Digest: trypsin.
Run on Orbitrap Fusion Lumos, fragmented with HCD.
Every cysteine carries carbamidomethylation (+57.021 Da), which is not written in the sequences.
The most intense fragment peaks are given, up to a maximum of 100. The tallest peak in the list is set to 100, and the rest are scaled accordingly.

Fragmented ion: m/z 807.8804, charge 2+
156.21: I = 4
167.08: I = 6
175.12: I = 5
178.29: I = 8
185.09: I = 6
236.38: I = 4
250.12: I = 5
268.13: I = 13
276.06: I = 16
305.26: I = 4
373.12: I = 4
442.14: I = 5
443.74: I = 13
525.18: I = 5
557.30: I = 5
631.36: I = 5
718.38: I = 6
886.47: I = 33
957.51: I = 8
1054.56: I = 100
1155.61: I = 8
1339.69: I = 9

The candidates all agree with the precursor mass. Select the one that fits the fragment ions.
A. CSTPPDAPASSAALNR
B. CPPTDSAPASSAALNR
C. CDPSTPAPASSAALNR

Answer: C
The b and y ion matches total 6 for A, 6 for B and 11 for C.

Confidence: 99%
Peak labels: 175.12 [y1]; 631.36 [y6]; 718.38 [y7]; 886.47 [y9]; 443.74 [y9++]; 957.51 [y10]; 1054.56 [y11]; 1155.61 [y12]; 1339.69 [y14]; 276.06 [b2]; 373.12 [b3]; 442.14 [b4-H2O]; 167.08 [PS-H2O internal]; 185.09 [PS internal]